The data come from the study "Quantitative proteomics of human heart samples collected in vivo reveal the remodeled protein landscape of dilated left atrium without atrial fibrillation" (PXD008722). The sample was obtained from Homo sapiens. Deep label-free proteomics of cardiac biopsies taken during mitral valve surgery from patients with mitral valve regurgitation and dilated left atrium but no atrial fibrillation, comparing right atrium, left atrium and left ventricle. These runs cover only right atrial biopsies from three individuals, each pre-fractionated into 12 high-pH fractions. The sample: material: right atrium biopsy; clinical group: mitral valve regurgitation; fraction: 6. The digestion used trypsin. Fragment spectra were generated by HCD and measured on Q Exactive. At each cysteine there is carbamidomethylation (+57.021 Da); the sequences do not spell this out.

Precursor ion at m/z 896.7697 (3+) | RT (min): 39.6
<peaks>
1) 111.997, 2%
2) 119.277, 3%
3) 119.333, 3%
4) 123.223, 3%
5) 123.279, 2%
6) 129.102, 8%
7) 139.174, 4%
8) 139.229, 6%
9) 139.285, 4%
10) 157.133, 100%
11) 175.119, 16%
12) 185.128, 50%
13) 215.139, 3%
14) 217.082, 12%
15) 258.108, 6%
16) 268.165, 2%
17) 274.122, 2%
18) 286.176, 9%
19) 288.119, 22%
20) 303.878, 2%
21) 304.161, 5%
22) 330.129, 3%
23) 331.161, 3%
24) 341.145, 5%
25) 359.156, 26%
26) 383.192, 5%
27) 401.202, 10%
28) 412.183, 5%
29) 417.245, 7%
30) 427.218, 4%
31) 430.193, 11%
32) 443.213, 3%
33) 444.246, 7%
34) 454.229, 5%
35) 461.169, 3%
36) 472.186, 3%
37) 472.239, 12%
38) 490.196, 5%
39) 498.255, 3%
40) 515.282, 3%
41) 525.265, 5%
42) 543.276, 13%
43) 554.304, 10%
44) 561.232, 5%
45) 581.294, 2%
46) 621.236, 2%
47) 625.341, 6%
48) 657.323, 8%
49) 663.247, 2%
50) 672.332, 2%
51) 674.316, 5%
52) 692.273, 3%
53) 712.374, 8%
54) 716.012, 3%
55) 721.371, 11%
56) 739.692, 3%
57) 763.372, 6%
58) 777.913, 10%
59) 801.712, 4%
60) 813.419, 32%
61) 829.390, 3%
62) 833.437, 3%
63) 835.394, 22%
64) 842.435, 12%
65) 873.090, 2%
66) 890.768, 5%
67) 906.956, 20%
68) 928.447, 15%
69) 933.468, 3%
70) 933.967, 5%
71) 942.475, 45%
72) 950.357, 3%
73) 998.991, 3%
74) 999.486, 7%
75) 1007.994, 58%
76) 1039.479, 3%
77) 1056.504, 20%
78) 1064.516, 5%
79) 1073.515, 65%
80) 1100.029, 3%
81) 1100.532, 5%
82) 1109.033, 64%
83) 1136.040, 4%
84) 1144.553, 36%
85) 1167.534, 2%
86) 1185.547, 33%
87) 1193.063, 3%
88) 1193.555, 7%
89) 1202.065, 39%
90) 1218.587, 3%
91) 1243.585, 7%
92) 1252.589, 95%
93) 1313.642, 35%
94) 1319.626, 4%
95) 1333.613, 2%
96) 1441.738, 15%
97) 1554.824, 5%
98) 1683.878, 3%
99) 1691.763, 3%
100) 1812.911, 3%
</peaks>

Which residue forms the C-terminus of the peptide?
R, that is, arginine.

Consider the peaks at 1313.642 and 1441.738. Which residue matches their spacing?
The two peaks differ by 128.096; this matches lysine (K), residue mass 128.095.

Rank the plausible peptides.
1. AITDAAMMAEELKKEQDTSAHLER - almost certain, 99%

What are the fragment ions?
157.133 is a2; 1252.589 is y22²⁺; 1073.515 is y18²⁺; 1109.033 is y19²⁺; 1007.994 is y17²⁺; 185.128 is b2; 942.475 is y16²⁺; 1202.065 is y21²⁺; 1144.553 is y20²⁺; 1313.642 is y11; 1185.547 is y10; 813.419 is y7; 359.156 is internal TDAA; 835.394 is y22³⁺; 288.119 is internal TDA; 906.956 is y15²⁺; 1056.504 is y9; 175.119 is y1; 928.447 is y8; 1441.738 is y12; 543.276 is b6; 472.239 is b5; 217.082 is internal TD; 842.435 is y14²⁺; 721.371 is y12²⁺; 401.202 is b4; 777.913 is y13²⁺; 554.304 is y4; 286.176 is b3; 657.323 is y11²⁺; 712.374 is y6; 1193.555 is y21-NH3²⁺; 1243.585 is y22-H2O²⁺; 417.245 is y3; 999.486 is y17-NH3²⁺; 444.246 is a5; 258.108 is internal EQ; 625.341 is y5; 1554.824 is y13; 383.192 is b4-H2O; 890.768 is precursor-H2O³⁺; 674.316 is b7; 1100.532 is y19-H2O²⁺ M+1; 933.967 is y16-NH3²⁺; 1064.516 is y18-H2O²⁺; 304.161 is y2; 454.229 is b5-H2O; 525.265 is b6-H2O; 1136.040 is y20-NH3²⁺; 801.712 is y21³⁺; 1193.063 is b22²⁺; 461.169 is internal MAEE; 215.139 is internal IT; 833.437 is y14-H2O²⁺; 1100.029 is y19-H2O²⁺; 330.129 is internal AEE; 933.468 is y16-H2O²⁺; 1812.911 is y15; 998.991 is y17-H2O²⁺; 443.213 is internal AEEL; 515.282 is a6; 1039.479 is y9-NH3; 1167.534 is y10-H2O; 274.122 is internal AAM; 268.165 is b3-H2O; 873.090 is y23³⁺